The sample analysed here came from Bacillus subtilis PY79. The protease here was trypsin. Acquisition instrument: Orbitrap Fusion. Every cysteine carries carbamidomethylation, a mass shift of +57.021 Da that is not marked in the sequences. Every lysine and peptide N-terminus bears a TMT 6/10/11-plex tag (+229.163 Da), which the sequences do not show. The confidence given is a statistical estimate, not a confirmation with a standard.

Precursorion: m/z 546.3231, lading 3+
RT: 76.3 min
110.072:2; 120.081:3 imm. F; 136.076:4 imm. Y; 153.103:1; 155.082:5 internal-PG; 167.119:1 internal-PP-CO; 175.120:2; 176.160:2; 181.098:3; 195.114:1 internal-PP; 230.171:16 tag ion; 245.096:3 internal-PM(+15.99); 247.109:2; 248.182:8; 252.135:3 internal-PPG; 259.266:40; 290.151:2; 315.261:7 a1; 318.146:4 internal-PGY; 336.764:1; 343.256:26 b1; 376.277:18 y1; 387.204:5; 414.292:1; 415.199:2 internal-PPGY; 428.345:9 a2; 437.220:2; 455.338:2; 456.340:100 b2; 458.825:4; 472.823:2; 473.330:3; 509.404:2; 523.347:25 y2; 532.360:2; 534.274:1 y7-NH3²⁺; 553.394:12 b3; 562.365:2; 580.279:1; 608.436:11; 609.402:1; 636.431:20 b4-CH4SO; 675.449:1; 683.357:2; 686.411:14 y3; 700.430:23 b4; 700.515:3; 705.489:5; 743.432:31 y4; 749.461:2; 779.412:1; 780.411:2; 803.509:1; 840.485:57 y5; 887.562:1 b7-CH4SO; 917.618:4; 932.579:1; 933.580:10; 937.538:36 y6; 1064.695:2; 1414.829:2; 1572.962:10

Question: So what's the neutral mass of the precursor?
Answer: 1635.947 Da, obtained as 3 × (m/z − 1.00728).

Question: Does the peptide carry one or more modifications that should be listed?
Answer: Yes, record oxidation on M4.

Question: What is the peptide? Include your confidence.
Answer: LIPM(+15.99)PPGYFK (confident, 99%)

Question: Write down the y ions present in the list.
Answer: y1, y2, y3, y4, y5 and y6.